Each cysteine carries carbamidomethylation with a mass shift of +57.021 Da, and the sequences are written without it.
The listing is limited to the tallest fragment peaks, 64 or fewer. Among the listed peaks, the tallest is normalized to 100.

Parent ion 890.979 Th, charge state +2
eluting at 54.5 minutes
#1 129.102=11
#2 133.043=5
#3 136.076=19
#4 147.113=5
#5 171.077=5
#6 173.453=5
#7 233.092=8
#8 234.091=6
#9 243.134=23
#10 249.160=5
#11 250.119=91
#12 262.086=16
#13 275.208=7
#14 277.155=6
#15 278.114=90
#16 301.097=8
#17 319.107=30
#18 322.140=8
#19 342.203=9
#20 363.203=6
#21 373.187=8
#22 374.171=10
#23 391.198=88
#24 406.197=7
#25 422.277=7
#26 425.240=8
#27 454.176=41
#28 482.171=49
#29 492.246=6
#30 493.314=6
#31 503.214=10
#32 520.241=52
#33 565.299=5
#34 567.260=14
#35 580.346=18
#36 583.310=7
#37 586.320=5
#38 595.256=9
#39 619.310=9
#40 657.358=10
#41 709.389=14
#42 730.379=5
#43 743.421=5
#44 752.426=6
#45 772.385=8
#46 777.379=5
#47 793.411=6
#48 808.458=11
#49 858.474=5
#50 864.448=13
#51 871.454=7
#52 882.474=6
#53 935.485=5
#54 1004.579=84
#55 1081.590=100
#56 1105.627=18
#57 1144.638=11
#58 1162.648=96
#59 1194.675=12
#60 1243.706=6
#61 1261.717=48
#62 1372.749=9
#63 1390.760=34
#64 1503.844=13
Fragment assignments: 147.113 (y1), 275.208 (y2), 422.277 (y3), 493.314 (y4), 580.346 (y5), 709.389 (y6), 808.458 (y7), 1004.579 (y9), 1105.627 (y10), 1162.648 (y11), 1261.717 (y12), 1390.760 (y13), 1503.844 (y14), 752.426 (y14++), 278.114 (b2), 391.198 (b3), 520.241 (b4), 619.310 (b5), 777.379 (b7), 129.102 (y1-H2O), 1144.638 (y11-H2O), 1243.706 (y12-H2O), 1372.749 (y13-H2O), 743.421 (y14-H2O++), 373.187 (b3-H2O), 374.171 (b3-NH3), 503.214 (b4-NH3), 250.119 (a2), 363.203 (a3), 492.246 (a4), 243.134 (int(LE)), 249.160 (int(YL-CO)), 277.155 (int(YL)), 342.203 (int(LEV)), 406.197 (int(YLE)), 425.240 (int(PVVE)), 583.310 (int(PVVESA)), 136.076 (imm(Y))
ID: NYLEVGTPVVESAFKK
Probability: 99%
Molecular formula: C82H129N19O25
Calculated mass: 1779.9407 Da
Intensity explained: 69%
Backbone bonds with an ion: 13 of 15

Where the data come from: Species in the dataset: Sulfurospirillum multivorans and Sulfurospirillum cavolei NBRC 109482. Recorded for this sample: material: cells; extract: crude extract, short SDS gel cleanup. The protease here was trypsin. Acquisition: HCD on Orbitrap Fusion.